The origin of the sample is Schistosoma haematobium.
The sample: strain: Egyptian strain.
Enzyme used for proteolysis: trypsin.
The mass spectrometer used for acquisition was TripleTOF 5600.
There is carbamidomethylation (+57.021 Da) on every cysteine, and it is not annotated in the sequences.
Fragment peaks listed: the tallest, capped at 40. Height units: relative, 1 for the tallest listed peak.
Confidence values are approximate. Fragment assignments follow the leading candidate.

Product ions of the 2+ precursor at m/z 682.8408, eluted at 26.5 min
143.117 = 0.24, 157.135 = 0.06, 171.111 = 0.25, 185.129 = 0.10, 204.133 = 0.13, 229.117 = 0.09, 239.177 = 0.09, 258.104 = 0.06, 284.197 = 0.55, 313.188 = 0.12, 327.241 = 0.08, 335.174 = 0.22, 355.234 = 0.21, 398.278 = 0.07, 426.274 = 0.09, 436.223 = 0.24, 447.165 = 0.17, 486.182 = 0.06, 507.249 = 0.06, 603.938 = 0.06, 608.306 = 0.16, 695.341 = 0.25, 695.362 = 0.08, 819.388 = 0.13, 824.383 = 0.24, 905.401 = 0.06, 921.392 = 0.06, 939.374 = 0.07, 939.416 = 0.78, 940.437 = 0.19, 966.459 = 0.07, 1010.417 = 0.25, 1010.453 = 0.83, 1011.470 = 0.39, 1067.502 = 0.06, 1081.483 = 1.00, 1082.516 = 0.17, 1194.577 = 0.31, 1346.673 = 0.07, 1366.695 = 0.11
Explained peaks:
- y2+ +GK, 204.133
- y3+ +M, 335.174
- y4+ +T, 436.223
- y6+ +TA, 608.306
- y7+ +S, 695.341
- y8+ +E, 824.383
- y9+ +D, 939.416
- y10+ +A, 1010.453
- y11+ +A, 1081.483
- y12+ +L, 1194.577
- b2+ +GI, 171.111
- b3+ +L, 284.197
- b4+ +A, 355.234
- b5+ +A, 426.274
- y9-H2O+, 921.392
- a2+, 143.117
- a4+, 327.241
- a5+, 398.278
- int(LA-CO), 157.135
- int(LA), 185.129
Top candidate: GILAADESTATMGK - 0.99
Elemental formula: C56H97N15O22S | Precursor error: +1.3 ppm | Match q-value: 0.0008 | Source protein: Fructose-bisphosphate aldolase (MS3_00007394, A0A095AKM1) | Observed mass: 1363.667 Da | Residues the ladder does not order: G1-I2, T9-A10, G13-K14